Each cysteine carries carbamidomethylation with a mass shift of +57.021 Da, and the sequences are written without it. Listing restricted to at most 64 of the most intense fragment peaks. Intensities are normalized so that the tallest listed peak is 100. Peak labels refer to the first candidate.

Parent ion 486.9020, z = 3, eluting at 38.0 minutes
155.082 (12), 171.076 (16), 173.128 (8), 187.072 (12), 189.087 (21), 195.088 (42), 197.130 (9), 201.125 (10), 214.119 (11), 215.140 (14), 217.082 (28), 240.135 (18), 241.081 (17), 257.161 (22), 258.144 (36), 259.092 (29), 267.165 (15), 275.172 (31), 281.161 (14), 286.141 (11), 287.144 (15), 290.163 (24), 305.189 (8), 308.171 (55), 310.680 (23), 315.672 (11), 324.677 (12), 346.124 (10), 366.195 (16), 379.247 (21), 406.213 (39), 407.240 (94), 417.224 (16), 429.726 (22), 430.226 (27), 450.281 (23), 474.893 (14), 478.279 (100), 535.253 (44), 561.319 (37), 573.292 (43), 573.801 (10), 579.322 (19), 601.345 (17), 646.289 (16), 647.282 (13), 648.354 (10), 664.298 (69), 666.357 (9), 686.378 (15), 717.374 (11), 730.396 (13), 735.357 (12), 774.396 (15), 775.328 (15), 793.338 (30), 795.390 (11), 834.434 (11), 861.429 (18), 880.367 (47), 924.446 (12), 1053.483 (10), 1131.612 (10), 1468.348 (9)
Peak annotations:
y2 +QK 275.172
y3 +M 406.213
y4 +E 535.253
y5 +E 664.298
y6 +E 793.338
y7 +S 880.367
b2 +HG 195.088
b3 +L 308.171
b4 +V 407.240
b5 +A 478.279
b6 +T 579.322
b6++ 290.163
b7 +S 666.357
b8 +E 795.390
b9 +E 924.446
b10 +E 1053.483
y2-H2O 257.161
y2-NH3 258.144
y5-H2O 646.289
y5-NH3 647.282
y6-H2O 775.328
b6-H2O 561.319
b6-H2O++ 281.161
b7-H2O 648.354
b7-H2O++ 324.677
a4 379.247
a5 450.281
int. TS-H2O 171.076
int. TS 189.087
int. SE 217.082
int. EE-H2O 241.081
int. EE 259.092
int. SEE 346.124
Best match: HGLVATSEEEMQK
Posterior probability: 0.99
Alternatives: none in contention
Calculated mass: 1457.6820 Da | Precursor mass error: +1.5 ppm | Intensity explained: 68% | Protein match: glutathione transferase (RvY_16447-1, A0A1D1VZB8) | Position in protein: 83-95 | Precursor neutral mass: 1457.684 Da | Order not fixed by the main ion series: H1-G2, Q12-K13

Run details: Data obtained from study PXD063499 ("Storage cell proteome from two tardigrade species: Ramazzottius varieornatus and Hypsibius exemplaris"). Organisms in this study: Ramazzottius varieornatus and Hypsibius exemplaris. Recorded for this sample: material: storage cells; treatment: starved 48 h. Protease: trypsin. Fragmentation by HCD; spectra measured on Orbitrap Exploris 480.